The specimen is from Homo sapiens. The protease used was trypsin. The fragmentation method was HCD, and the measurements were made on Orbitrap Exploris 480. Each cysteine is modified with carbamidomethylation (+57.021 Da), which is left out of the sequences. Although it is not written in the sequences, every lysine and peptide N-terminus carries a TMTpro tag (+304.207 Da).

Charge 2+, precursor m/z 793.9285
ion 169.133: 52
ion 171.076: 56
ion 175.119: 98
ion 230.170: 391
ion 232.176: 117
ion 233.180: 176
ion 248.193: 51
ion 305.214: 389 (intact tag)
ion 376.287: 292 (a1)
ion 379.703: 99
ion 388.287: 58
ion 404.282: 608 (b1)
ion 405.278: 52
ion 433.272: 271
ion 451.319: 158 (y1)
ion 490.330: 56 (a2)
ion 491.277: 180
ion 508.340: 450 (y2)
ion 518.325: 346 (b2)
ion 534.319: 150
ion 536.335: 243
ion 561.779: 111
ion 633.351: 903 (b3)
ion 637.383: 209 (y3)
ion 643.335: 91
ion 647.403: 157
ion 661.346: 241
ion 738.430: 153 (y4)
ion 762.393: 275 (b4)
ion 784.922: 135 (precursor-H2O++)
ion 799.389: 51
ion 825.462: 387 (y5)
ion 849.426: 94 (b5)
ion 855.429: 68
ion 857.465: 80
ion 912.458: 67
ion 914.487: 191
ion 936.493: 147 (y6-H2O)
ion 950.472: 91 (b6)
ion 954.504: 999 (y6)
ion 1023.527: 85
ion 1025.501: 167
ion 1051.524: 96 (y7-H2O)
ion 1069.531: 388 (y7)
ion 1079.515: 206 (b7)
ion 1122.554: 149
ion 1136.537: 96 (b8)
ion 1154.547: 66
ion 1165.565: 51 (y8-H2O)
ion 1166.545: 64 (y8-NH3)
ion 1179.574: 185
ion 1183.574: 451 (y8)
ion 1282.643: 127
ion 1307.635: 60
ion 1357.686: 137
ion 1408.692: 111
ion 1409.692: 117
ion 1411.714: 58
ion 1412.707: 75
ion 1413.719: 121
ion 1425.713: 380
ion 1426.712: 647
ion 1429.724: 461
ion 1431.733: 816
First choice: VNDESTEGK, probability 99%
Mods: only the fixed ones
Chemical formula: C54[13C]14H113N13[15N]4O25
Theoretical neutral mass: 1585.8445 Da
Share of listed intensity explained: 51%